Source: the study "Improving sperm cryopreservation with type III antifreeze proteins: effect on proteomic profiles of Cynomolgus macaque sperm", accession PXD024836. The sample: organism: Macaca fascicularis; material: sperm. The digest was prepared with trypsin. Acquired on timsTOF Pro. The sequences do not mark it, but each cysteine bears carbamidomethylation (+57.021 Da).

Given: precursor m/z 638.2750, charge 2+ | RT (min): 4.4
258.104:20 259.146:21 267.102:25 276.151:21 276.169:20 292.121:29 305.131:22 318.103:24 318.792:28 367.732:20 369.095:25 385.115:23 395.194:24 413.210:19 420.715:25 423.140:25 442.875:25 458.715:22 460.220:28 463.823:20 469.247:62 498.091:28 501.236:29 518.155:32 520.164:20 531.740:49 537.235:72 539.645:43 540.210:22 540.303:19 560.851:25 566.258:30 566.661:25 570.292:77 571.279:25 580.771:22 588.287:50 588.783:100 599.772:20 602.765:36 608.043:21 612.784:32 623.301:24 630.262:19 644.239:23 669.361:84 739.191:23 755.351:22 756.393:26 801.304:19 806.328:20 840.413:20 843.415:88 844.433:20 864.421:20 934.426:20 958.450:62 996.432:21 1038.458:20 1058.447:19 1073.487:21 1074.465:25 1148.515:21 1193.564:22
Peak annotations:
b3	318.103
y3-NH3	395.194
y8-H2O++	413.210
y4	469.247
b5	520.164
y10++	537.235
y5	570.292
y11++	602.765
y6	669.361
y7	756.393
y8	843.415
y9	958.450
y10	1073.487
Best match: AMDDSSVTGHQK
How sure: 99%
Modifications: none
Calculated mass: 1274.5561 Da
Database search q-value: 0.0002